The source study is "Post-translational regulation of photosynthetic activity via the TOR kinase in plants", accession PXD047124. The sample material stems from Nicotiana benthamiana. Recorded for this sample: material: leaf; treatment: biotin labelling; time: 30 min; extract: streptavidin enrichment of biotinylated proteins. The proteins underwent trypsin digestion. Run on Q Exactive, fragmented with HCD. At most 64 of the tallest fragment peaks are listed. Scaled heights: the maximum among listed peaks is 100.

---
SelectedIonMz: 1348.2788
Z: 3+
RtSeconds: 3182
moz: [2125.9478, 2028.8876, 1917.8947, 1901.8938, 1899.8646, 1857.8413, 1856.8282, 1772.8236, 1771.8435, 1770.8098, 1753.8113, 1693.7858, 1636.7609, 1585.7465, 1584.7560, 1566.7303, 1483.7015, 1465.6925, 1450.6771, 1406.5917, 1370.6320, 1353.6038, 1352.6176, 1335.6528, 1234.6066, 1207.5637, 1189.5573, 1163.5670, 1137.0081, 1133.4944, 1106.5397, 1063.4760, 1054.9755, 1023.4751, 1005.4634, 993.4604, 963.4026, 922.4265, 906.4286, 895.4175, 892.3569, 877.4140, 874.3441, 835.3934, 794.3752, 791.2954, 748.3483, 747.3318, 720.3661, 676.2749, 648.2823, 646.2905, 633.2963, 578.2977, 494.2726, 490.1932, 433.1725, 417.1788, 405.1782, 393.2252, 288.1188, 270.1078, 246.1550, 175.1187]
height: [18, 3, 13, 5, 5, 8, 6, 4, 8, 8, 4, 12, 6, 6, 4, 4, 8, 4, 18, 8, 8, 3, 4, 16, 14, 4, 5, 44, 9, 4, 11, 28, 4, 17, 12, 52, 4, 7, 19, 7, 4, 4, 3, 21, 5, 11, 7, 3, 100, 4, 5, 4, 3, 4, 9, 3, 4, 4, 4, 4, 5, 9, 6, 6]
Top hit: YLGPFSEQTPSYLTGEFPGDYGWDTAGLSADPETFAR
Reliability: 99%
Molecular formula: C185H256N42O61
Calculated mass: 4041.8221 Da
Precursor mass error: -1.9 ppm
Stretches of unproven order: Y1-F5, S6-E7, P10-S11, G15-E16, G19-D20, P32-E33
Marked peaks:
- 175.1187: y_1
- 246.1550: y_2
- 270.1078: internal PGD
- 288.1188: internal TGE
- 393.2252: y_3
- 417.1788: internal FPGD
- 433.1725: internal PGDY
- 490.1932: internal PGDYG
- 494.2726: y_4
- 578.2977: b_5
- 676.2749: internal PGDYGW
- 720.3661: y_6
- 794.3752: b_7
- 835.3934: y_7
- 906.4286: y_8
- 922.4265: b_8
- 993.4604: y_9
- 1005.4634: b_9-H2O
- 1023.4751: b_9
- 1054.9755: y_20-NH3++
- 1063.4760: y_20++
- 1106.5397: y_10
- 1137.0081: y_21++
- 1163.5670: y_11
- 1189.5573: b_11-H2O
- 1207.5637: b_11
- 1234.6066: y_12
- 1335.6528: y_13
- 1352.6176: b_12-H2O
- 1353.6038: b_12-NH3
- 1370.6320: b_12
- 1450.6771: y_14
- 1465.6925: b_13-H2O
- 1483.7015: b_13
- 1566.7303: b_14-H2O
- 1584.7560: b_14
- 1585.7465: b_14 isotope
- 1636.7609: y_15
- 1693.7858: y_16
- 1753.8113: b_16-NH3
- 1770.8098: b_16
- 1856.8282: y_17
- 1857.8413: y_17 isotope
- 1899.8646: b_17-H2O
- 1917.8947: b_17
- 2028.8876: y_19
- 2125.9478: y_20